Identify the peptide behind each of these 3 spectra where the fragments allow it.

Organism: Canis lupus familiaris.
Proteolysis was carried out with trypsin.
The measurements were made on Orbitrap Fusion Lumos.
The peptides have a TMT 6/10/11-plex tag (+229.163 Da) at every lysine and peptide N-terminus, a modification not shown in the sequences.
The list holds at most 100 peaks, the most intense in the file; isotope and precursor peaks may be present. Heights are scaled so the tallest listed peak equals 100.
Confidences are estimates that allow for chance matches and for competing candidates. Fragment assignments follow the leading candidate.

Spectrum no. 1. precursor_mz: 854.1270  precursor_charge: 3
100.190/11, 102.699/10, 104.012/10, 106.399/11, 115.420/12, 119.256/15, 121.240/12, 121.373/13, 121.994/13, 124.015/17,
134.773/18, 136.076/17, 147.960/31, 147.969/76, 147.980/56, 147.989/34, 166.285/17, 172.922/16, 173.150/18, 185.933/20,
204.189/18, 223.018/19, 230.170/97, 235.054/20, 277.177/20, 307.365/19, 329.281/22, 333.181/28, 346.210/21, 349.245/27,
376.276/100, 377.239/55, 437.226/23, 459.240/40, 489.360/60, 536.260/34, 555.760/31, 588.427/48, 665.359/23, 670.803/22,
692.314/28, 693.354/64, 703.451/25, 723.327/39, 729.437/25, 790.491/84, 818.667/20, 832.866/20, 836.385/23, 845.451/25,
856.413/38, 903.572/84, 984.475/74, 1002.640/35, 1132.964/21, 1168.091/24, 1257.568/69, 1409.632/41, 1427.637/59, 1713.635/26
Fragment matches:
376.276: y1 +K
489.360: y2 +L
588.427: y3 +V
703.451: y4 +D
790.491: y5 +S
903.572: y6 +I
1002.640: y7 +V
459.240: b2 +DN
856.413: b5 +PH(+15.99)F
984.475: b6 +Q
536.260: b7++ +S
1257.568: b9 +GE
723.327: b11++ +TS
692.314: b4-NH3
555.760: b8-H2O++
670.803: b10-H2O++
1427.637: b11-H2O
230.170: intact tag
Proposed sequence: DNPH(+15.99)FQSGETSIVISDVLK (less likely, 30%); or DNP(+15.99)HFQSGETSIVISDVLK (less likely, 20%)

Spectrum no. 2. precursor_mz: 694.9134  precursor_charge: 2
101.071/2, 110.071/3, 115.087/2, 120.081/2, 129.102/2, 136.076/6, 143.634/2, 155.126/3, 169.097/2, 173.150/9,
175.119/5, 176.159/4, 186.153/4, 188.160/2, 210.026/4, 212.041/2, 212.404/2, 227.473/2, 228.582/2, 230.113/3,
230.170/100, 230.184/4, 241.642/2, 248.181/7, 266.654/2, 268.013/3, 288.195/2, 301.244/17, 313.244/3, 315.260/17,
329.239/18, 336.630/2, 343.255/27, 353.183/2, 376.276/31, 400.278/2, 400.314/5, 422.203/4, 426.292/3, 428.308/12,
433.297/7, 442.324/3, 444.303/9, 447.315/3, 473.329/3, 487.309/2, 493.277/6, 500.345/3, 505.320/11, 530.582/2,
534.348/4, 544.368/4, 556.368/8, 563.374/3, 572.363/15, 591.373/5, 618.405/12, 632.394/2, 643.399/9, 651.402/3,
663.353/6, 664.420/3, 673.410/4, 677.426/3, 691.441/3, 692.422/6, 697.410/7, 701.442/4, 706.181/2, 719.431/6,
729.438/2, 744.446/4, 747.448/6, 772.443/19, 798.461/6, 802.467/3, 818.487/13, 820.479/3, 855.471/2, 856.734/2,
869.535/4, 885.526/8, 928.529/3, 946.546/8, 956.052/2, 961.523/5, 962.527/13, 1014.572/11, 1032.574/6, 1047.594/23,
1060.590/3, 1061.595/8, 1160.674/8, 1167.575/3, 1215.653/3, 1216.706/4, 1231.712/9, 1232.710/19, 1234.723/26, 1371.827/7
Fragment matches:
376.276: y1 +K
433.297: y2 +G
534.348: y3 +T
697.410: y4 +Y
798.461: y5 +T
961.523: y6 +Y
1060.590: y7 +V
329.239: b1 +V
428.308: b2 +V
591.373: b3 +Y
692.422: b4 +T
301.244: a1
400.314: a2
563.374: a3
136.076: Y immonium
230.170: intact tag
Proposed sequence: VVYTYTGK (almost certain, 99%)
Backbone bonds with an ion: 7 of 7

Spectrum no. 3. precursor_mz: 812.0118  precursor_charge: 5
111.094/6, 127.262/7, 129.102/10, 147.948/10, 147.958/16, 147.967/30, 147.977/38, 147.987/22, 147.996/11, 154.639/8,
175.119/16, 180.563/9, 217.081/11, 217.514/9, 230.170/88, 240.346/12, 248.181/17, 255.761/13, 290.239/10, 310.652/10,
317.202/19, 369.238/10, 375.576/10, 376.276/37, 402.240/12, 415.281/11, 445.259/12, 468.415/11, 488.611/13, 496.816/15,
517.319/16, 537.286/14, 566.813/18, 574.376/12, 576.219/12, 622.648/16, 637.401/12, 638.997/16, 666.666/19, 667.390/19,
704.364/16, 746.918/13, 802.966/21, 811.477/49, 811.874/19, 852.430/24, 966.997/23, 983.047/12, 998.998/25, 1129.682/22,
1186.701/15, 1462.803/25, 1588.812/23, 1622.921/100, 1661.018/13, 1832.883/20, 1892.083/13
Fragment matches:
376.276: y1 +K
566.813: y7++
1588.812: y12
852.430: y13++ +N(+0.98)
1832.883: y14 +E
415.281: b3++ +IKE
496.816: b4++ +Y
1129.682: b5 +H
1186.701: b6 +G
667.390: b7++ +F
445.259: b7+++
1462.803: b8 +E
537.286: b9+++ +M(+15.99)
998.998: b13++
230.170: intact tag
Proposed sequence: IKEYHGFEM(+15.99)GSENLIEN(+0.98)GANVDEEDRNLK as its M+1 isotope (more likely than not, 80%)